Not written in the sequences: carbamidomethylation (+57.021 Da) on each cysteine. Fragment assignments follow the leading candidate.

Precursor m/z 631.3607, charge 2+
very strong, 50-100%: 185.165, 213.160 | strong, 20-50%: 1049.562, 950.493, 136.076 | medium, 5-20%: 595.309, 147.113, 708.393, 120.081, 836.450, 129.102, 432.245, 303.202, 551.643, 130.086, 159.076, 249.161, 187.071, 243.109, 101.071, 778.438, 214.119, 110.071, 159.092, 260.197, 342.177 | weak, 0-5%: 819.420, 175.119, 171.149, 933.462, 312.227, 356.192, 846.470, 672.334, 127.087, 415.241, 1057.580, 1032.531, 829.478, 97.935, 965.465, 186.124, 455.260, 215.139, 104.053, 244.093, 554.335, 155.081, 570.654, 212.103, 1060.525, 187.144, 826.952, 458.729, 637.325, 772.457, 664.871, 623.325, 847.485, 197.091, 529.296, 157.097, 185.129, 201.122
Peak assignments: {"y1 +K": 147.113, "y3 +GV": 303.202, "y4 +E": 432.245, "y5 +Y": 595.309, "y6 +L": 708.393, "y7 +Q": 836.450, "y8 +N": 950.493, "y9 +V": 1049.562, "b2 +LV": 213.160, "b3 +V": 312.227, "y1-H2O": 129.102, "y1-NH3": 130.086, "y7-NH3": 819.420, "y8-NH3": 933.462, "y9-NH3": 1032.531, "a2": 185.165, "internal GV": 157.097, "internal EG-CO": 159.076, "internal VN-CO": 186.124, "internal EG": 187.071, "internal VN": 214.119, "internal NQ": 243.109, "internal VNQ": 342.177, "internal NQL": 356.192, "internal VNQL": 455.260, "immonium Q": 101.071, "immonium Y": 136.076}
Match: LVVNQLYEGVK, 0.99
Molecular formula: C58H96N14O17 | Theoretical neutral mass: 1260.7078 Da | Precursor mass error: -0.7 ppm | Intensity explained: 77% | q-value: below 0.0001 | Observed mass: 1260.707 Da

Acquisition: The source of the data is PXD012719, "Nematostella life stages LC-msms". Organism: Nematostella vectensis. The study compares proteomes, especially toxin abundances, across life stages of the sea anemone Nematostella vectensis. Unfertilized eggs (4 replicates) were re-run separately from other stages to avoid carry-over of abundant adult toxins, and one adult female sample was re-run for comparability with the earlier dataset. Cleaved with trypsin. The spectra come from Q Exactive, and fragmentation was by HCD.